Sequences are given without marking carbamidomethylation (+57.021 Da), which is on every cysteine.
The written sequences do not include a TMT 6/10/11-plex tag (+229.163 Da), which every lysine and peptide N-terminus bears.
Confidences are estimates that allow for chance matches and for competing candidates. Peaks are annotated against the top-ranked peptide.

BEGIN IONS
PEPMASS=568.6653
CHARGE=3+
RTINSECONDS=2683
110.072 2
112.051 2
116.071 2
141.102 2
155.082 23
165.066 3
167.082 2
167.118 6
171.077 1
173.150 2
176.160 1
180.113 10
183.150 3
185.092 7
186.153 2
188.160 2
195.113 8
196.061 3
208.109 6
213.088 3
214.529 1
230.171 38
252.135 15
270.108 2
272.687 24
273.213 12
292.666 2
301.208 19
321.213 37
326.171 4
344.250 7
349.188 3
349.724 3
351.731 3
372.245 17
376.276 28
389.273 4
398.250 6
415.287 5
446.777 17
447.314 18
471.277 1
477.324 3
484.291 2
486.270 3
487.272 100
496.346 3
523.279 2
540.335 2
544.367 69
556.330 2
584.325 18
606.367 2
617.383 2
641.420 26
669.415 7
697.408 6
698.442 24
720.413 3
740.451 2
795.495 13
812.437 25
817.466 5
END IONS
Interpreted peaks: 376.276 y1 +K, 447.314 y2 +A, 544.367 y3 +P, 272.687 y3²⁺, 641.420 y4 +P, 321.213 y4²⁺, 698.442 y5 +G, 349.724 y5²⁺, 795.495 y6 +P, 398.250 y6²⁺, 446.777 y7²⁺ +P, 301.208 b1 +A, 372.245 b2 +A, 487.272 b3 +D, 584.325 b4 +P, 697.408 b5 +I, 812.437 b6 +D, 273.213 a1, 344.250 a2, 556.330 a4, 669.415 a5, 155.082 internal PG, 167.118 internal PP-CO, 185.092 internal DP-CO, 195.113 internal PP, 213.088 internal DP, 252.135 internal PPG, 326.171 internal DPI, 349.188 internal PPGP, 230.171 tag ion
ID: AADPIDPPGPPAK (very strong)
Molecular formula: C72[13C]8H128N16[15N]2O22
Mass error: +4.8 ppm
Bond coverage: 12 of 12
Protein match: Titin (Ttn, A2ASS6)
Observed mass: 1702.974 Da

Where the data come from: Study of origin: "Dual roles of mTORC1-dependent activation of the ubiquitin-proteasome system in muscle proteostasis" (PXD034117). In terms of species, the sample is from Mus musculus. Proteins were digested with trypsin. Spectra were acquired on Q Exactive HF.